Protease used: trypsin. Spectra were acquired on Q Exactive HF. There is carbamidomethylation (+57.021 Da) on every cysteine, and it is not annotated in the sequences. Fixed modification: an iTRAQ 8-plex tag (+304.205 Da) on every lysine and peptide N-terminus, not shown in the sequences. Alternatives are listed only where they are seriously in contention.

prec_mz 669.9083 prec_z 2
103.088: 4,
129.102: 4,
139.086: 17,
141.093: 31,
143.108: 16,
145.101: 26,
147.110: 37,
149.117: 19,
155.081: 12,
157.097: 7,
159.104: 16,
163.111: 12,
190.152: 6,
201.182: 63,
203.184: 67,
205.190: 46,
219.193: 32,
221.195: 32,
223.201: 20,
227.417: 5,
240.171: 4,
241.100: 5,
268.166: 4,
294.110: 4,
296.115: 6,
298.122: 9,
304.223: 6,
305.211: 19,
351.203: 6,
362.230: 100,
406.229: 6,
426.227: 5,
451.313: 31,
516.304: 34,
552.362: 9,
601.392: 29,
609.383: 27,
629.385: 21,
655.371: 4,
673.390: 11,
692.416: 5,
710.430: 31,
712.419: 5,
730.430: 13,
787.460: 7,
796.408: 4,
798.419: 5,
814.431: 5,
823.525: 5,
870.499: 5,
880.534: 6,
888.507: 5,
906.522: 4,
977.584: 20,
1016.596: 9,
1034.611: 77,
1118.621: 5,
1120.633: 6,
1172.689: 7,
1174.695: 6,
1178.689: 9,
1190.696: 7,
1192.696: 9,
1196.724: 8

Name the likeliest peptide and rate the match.
GPGITGTK
Estimated probability: 99%

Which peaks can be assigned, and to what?
268.17,int PGI
305.21,whole tag
362.23,b1
451.31,y1
516.30,b3
552.36,y2
601.39,a4
609.38,y3
629.39,b4
692.42,y4-18
710.43,y4
712.42,b5-18
730.43,b5
787.46,b6
823.53,y5
870.50,b7-18
880.53,y6
888.51,b7
977.58,y7

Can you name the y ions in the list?
y1, y2, y3, y4, y5, y6 and y7.

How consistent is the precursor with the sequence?
The calculated m/z comes out at 669.9137, for an error of -8.0 ppm.